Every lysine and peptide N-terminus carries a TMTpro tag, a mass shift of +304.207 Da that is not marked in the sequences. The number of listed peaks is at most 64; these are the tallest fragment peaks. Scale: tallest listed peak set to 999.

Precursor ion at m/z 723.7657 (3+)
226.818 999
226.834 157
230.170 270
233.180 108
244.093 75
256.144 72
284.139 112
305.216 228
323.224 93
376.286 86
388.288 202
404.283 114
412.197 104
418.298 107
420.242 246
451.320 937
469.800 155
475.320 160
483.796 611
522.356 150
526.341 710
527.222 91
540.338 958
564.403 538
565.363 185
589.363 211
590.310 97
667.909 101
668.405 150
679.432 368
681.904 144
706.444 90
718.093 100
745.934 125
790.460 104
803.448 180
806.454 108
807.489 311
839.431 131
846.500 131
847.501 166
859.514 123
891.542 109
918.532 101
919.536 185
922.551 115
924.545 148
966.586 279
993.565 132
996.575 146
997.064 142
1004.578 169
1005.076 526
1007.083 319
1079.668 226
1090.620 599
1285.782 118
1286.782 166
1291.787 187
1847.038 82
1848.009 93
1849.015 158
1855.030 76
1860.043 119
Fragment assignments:
451.320	y1 +K
564.403	y2 +L
679.432	y3 +D
807.489	y4 +Q
993.565	y5 +W
1090.620	y6 +P
420.242	b1 +D
966.586	b3 +KN
483.796	b3^2+
1079.668	b4 +L
540.338	b4^2+
681.904	b6^2+ +PW
745.934	b7^2+ +Q
803.448	b8^2+ +D
790.460	y4-NH3
718.093	precursor-NH3^3+
244.093	int QD
256.144	int PW-CO
284.139	int PW
412.197	int PWQ
527.222	int PWQD
305.216	whole tag
Peptide: DKNLPWQDLK
Posterior probability: 0.99
Alternative assignments: -
Modified residues: only the fixed ones
Elemental formula: C81[13C]21H164N18[15N]6O26
Mass error: -1.0 ppm
Share of listed intensity explained: 46%
Cleavages seen: 8 of 9
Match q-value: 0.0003
Taxon: Bdellovibrio bacteriovorus
Residues whose order the peaks leave open: K2-N3

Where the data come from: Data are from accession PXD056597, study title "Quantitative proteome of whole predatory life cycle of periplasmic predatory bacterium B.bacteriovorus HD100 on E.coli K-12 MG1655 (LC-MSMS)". The sample was sourced from Bdellovibrio bacteriovorus HD100. Experimental condition: strain: HD100 and K-12 MG1655; material: cell pellet; genotype: wild type; medium: Ca/HEPES buffer. Digested with trypsin. Acquired on Orbitrap Fusion Lumos.